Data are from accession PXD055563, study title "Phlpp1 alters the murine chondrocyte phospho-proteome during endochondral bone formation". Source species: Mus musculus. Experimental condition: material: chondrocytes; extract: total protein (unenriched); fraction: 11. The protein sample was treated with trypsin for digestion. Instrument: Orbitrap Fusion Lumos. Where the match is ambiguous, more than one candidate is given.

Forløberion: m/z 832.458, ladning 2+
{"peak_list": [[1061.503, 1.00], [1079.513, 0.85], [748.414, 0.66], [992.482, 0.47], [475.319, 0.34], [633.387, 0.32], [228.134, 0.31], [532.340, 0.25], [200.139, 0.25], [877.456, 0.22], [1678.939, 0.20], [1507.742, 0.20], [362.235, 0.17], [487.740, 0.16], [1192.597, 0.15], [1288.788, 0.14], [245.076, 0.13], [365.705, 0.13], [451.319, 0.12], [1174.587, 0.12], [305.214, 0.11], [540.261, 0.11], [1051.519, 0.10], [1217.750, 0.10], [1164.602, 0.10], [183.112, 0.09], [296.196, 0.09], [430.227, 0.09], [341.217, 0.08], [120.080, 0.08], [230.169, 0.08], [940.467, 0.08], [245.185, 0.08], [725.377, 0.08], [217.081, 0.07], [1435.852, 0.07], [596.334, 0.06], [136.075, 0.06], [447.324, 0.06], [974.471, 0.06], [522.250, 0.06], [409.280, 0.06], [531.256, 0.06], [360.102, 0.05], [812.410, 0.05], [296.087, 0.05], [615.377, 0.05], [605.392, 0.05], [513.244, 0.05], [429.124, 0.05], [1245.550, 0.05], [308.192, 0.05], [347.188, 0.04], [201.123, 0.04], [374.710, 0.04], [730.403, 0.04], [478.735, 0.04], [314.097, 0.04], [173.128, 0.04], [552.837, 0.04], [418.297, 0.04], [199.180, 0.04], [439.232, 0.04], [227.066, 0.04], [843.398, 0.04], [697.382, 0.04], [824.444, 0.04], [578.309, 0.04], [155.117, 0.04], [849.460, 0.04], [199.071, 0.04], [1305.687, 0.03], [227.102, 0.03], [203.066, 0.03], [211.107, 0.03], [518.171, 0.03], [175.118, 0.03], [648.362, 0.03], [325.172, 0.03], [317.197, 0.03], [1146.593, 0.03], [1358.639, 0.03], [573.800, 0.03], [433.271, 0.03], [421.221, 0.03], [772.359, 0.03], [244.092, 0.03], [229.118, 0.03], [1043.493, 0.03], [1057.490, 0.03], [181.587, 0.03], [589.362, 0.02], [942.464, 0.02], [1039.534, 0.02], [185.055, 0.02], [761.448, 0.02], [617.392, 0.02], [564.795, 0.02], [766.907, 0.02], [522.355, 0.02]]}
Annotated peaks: 245.185 -> y2, 362.235 -> b1, 475.319 -> b2, 532.340 -> b3, 633.387 -> b4, 748.414 -> b5, 877.456 -> b6, 992.482 -> b7, 1079.513 -> b8, 1192.597 -> b9, 1305.687 -> b10, 341.217 -> y3-H2O, 615.377 -> b4-H2O, 730.403 -> b5-H2O, 974.471 -> b7-H2O, 1061.503 -> b8-H2O, 1174.587 -> b9-H2O, 447.324 -> a2, 605.392 -> a4, 849.460 -> a6, 1051.519 -> a8, 1164.602 -> a9, 173.128 -> internal SI-CO, 183.112 -> internal SI-H2O, 185.055 -> internal DS-H2O, 199.071 -> internal TD-H2O, 200.139 -> internal LN-CO, 201.123 -> internal SI, 203.066 -> internal DS, 217.081 -> internal TD, 227.066 -> internal DE-H2O, 228.134 -> internal LN, 245.076 -> internal DE, 360.102 -> internal DED, 305.214 -> tag ion
ID: (tmtpro)-GLGTDEDSILNLL, 99%
Chemical formula: C66[13C]7H123N15[15N]2O26; Protein: Annexin A5 (Anxa5, P48036); Peptide ends: one end was not made by the enzyme